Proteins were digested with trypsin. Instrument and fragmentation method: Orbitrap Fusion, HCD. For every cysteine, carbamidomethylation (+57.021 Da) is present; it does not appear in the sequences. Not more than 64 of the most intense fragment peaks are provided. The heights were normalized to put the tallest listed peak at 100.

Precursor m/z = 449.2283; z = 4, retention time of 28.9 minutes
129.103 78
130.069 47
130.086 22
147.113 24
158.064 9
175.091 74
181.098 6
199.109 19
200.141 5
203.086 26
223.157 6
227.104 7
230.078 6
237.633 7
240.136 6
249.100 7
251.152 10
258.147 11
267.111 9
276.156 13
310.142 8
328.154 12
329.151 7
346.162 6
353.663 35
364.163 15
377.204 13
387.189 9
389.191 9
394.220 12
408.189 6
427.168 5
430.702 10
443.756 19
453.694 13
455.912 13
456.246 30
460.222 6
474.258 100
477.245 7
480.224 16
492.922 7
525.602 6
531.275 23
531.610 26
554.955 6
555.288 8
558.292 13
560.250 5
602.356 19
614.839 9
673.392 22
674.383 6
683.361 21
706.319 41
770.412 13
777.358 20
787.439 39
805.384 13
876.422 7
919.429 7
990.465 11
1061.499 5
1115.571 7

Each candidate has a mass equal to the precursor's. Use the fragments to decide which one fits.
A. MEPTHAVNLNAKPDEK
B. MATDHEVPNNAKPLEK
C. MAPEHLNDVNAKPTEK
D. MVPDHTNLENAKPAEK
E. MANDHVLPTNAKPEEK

Choose C, MAPEHLNDVNAKPTEK. Ion types: b and y; matched: 3 for A, 5 for B, 18 for C, 3 for D and 5 for E.

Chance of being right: 0.99
Assignments: 129.103 (y1-H2O), 130.069 (y2-NH3²⁺), 130.086 (y1-NH3), 147.113 (y1), 175.091 (a2), 181.098 (internal PT-H2O), 199.109 (internal PT), 200.141 (internal AK), 203.086 (b2), 223.157 (internal HL-CO), 227.104 (internal PE), 230.078 (internal ND), 237.633 (y4²⁺), 249.100 (internal EH-H2O), 251.152 (internal HL), 258.147 (y2-H2O), 267.111 (internal EH), 276.156 (y2), 310.142 (internal PTE-H2O), 328.154 (internal PTE), 364.163 (internal PEH), 377.204 (y3), 394.220 (y7²⁺), 443.756 (y8²⁺), 455.912 (y12³⁺), 456.246 (y4-H2O), 474.258 (y4), 477.245 (internal PEHL), 480.224 (internal HLND), 531.275 (y14³⁺), 531.610 (y14³⁺ M+1), 554.955 (y15³⁺), 555.288 (y15³⁺ M+1), 558.292 (y10²⁺), 602.356 (y5), 614.839 (y11²⁺), 673.392 (y6), 683.361 (y12²⁺), 706.319 (internal PEHLND), 770.412 (y7-NH3), 787.439 (y7), 1115.571 (y10)